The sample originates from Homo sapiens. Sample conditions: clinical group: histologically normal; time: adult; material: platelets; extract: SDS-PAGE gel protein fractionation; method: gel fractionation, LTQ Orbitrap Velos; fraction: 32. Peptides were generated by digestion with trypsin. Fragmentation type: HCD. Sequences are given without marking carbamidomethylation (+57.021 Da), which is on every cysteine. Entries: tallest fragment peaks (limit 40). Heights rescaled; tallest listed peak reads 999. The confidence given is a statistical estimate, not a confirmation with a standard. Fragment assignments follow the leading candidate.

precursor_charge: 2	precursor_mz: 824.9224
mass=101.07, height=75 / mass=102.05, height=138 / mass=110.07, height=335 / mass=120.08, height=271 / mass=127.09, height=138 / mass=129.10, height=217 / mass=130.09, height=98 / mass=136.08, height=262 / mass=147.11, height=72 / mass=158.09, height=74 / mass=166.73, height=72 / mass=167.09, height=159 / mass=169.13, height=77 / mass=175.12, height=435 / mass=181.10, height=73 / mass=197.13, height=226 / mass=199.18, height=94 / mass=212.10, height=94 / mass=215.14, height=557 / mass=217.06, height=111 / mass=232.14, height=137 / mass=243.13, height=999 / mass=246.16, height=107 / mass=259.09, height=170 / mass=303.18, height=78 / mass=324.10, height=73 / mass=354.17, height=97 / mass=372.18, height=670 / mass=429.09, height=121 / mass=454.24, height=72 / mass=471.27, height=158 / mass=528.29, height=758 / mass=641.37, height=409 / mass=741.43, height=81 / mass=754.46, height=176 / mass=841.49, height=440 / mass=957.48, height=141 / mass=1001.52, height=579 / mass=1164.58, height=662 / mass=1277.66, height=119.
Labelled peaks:
102.05  imm. E
136.08  imm. Y
158.09  y1-NH3
175.12  y1
215.14  a2
232.14  y2
243.13  b2
259.09  internal-EE
303.18  y3
324.10  internal-YC
354.17  b3-H2O
372.18  b3
454.24  y5-NH3
471.27  y5
528.29  y6
641.37  y7
754.46  y8
841.49  y9
1001.52  y10
1164.58  y11
1277.66  y12
Interpretation: LEEIYCSLLGPAAGR [0.99]
Mods: only the fixed ones
Elemental formula: C72H117N19O23S
Precursor error: +0.7 ppm
Bonds covered: 12 of 14
Source protein: Phosphoinositide 3-kinase regulatory subunit 6 (PIK3R6, Q5UE93)
Taxon: Homo sapiens
Order not shown by the fragments: L1-E2, P11-A12